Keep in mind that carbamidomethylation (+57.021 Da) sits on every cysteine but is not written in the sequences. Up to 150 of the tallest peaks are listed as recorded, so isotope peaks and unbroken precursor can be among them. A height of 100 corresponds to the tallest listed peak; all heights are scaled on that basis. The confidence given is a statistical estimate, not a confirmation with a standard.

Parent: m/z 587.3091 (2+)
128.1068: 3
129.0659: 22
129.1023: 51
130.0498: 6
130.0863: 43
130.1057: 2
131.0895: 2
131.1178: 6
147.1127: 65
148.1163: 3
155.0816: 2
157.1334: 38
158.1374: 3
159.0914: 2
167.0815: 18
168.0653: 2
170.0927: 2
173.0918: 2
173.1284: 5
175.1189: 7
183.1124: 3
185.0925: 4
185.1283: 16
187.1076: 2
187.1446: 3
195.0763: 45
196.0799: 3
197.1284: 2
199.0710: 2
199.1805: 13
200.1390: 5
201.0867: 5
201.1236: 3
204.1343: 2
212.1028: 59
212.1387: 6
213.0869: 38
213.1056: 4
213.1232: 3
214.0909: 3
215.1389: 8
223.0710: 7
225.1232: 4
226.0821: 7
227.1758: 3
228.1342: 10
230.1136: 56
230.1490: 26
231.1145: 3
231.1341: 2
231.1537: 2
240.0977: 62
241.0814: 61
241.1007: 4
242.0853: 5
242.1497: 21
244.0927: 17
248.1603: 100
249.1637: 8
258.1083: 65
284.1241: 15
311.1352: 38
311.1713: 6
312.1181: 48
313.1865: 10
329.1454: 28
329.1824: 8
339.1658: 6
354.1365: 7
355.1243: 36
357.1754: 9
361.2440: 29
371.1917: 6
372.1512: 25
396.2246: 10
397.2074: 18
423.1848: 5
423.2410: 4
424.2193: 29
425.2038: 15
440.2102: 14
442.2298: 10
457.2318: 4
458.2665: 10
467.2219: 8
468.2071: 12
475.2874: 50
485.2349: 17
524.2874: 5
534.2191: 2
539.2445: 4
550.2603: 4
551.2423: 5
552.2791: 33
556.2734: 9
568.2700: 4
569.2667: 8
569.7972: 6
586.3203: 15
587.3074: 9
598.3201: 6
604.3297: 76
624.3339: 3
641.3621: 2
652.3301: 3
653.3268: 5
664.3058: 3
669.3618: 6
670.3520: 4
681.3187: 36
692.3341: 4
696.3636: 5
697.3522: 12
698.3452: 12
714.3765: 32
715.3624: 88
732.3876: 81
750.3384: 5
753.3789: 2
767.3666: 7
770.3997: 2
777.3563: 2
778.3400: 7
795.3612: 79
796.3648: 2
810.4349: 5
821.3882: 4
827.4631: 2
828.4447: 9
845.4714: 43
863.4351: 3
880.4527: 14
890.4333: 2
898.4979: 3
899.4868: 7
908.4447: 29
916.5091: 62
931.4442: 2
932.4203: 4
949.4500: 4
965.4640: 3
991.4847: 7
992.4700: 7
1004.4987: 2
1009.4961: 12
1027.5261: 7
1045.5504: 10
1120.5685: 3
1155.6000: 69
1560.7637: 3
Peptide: QEALQENLTK, very strong, 99%
Calculated monoisotopic mass: 1172.6037 Da | Share of listed intensity explained: 70% | Bond coverage: 9 of 9 | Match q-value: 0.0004 | Protein match: Probable prefoldin subunit 6 (LOC118269673, A0A2H1VTU6)
Fragment assignments: 147.1127 (y1), 248.1603 (y2), 361.2440 (y3), 475.2874 (y4), 604.3297 (y5), 732.3876 (y6), 845.4714 (y7), 423.2410 (y7^2+), 916.5091 (y8), 1045.5504 (y9), 258.1083 (b2), 329.1454 (b3), 442.2298 (b4), 129.1023 (y1-H2O), 130.0863 (y1-NH3), 230.1490 (y2-H2O), 231.1341 (y2-NH3), 714.3765 (y6-H2O), 715.3624 (y6-NH3), 827.4631 (y7-H2O), 828.4447 (y7-NH3), 898.4979 (y8-H2O), 899.4868 (y8-NH3), 240.0977 (b2-H2O), 241.0814 (b2-NH3), 311.1352 (b3-H2O), 312.1181 (b3-NH3), 424.2193 (b4-H2O), 425.2038 (b4-NH3), 552.2791 (b5-H2O), 681.3187 (b6-H2O), 795.3612 (b7-H2O), 908.4447 (b8-H2O), 1009.4961 (b9-H2O), 230.1136 (a2), 587.3074 (precursor^2+), 157.1334 (internal AL-CO), 173.0918 (internal EA-CO), 185.1283 (internal AL), 187.1446 (internal LT-CO), 197.1284 (internal LT-H2O), 200.1390 (internal NL-CO), 201.0867 (internal EA), 215.1389 (internal LT), 226.0821 (internal EN-H2O), 228.1342 (internal NL), 242.1497 (internal LQ), 244.0927 (internal EN), 311.1713 (internal NLT-H2O), 313.1865 (internal ALQ), 329.1824 (internal NLT), 339.1658 (internal ENL-H2O), 357.1754 (internal ENL), 371.1917 (internal LQE), 372.1512 (internal QEN), 485.2349 (internal LQEN), 130.1057 (y1-H2O isotope), 131.0895 (y1-NH3 isotope), 148.1163 (y1 isotope), 158.1374 (internal AL-CO isotope), 231.1145 (a2 isotope), 231.1537 (y2-H2O isotope), 241.1007 (b2-H2O isotope), 242.0853 (b2-NH3 isotope), 249.1637 (y2 isotope), 796.3648 (b7-H2O isotope)

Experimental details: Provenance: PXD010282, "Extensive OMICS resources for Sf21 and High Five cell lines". The study's record names Spodoptera frugiperda and Trichoplusia ni. Experimental condition: strain: Sf21; material: cells; extract: tryptic peptides, high pH reversed-phase prefractionated; method: MaxQuant Andromeda peak list, HCD FTMS. The protease here was trypsin. The software merged each recognised isotope cluster into one peak at charge 1.